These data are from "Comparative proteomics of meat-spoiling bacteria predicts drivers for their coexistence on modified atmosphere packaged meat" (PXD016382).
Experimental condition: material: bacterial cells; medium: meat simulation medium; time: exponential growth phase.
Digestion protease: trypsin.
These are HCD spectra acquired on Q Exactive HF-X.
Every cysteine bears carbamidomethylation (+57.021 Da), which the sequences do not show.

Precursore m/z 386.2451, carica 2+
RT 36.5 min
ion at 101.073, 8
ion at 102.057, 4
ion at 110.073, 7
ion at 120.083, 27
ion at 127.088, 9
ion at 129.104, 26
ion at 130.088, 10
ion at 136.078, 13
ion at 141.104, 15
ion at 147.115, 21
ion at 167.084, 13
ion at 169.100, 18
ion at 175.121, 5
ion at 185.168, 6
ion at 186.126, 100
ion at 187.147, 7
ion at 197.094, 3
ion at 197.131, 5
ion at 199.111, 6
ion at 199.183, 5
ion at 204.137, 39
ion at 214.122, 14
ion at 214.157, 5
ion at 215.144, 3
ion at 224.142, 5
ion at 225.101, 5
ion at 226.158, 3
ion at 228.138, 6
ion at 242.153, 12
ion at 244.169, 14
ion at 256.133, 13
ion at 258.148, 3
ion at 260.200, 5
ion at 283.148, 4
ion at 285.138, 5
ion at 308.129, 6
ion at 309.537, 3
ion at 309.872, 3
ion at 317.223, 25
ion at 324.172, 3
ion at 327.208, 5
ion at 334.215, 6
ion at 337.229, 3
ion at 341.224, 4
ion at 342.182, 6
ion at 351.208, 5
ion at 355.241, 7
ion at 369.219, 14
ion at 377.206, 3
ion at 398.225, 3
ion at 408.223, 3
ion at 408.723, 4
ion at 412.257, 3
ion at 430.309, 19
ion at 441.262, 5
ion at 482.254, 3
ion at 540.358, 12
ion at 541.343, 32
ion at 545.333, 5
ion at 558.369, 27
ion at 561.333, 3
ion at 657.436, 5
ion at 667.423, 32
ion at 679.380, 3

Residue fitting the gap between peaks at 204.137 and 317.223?
The step is 113.086; leucine or isoleucine (L/I) has residue mass 113.084 and matches it.

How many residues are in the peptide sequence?
A total of 7 residues.

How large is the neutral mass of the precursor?
Mass (neutral) 770.476 Da, computed as (m/z − 1.00728) × 2.

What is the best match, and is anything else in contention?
{"NVQLIGK": "very strong"}

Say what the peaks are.
101.07 Imm-Q, 129.10 y1-H2O+, 130.09 y1-NH3+, 147.12 y1+, 186.13 a2+, 197.09 b2-NH3+, 204.14 y2+, 214.12 b2+, 214.16 int. QL-CO, 228.14 int. VQ, 242.15 int. QL, 317.22 y3+, 324.17 b3-H2O+, 341.22 int. VQL, 342.18 b3+, 355.24 int. QLI, 430.31 y4+, 541.34 y5-NH3+, 558.37 y5+, 657.44 y6+

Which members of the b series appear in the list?
b2 and b3.

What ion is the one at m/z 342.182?
The peak at m/z 342.182 is assigned to b3+, which represents the first 3 residues (NVQ), charge 1+.